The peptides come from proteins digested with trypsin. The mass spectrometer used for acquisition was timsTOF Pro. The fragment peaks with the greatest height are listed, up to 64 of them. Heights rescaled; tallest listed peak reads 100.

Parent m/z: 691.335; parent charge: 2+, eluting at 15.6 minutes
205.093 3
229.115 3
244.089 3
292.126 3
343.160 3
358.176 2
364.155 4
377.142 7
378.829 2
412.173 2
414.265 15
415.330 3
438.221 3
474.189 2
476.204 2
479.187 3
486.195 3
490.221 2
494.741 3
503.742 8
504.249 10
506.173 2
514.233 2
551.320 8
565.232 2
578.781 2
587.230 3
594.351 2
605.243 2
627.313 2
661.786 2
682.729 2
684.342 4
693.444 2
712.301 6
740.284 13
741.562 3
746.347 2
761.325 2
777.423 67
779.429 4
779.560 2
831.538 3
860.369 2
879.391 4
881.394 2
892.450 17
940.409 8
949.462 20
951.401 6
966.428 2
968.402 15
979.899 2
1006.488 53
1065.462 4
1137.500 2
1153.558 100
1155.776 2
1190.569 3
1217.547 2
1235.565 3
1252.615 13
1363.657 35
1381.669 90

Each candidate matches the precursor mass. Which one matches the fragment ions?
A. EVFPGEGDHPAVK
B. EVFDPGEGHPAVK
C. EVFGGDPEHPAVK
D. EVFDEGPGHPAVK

Answer: C, EVFGGDPEHPAVK.

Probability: 0.99
Peak assignments:
1153.558,y11
1381.669,precursor
777.423,y7
1006.488,y10
949.462,y9
892.450,y8
968.402,b9
414.265,y4
1252.615,y12
940.409,a9
551.320,y5
503.742,y10(2+)
377.142,FGGD internal
1065.462,b10
364.155,PEH internal
587.230,b6-H2O
1235.565,b12
479.187,DPEH internal
494.741,y10-H2O(2+)
229.115,b2
205.093,FG internal
438.221,y8-NH3(2+)
490.221,b5
1217.547,b12-H2O
358.176,b3-H2O
605.243,b6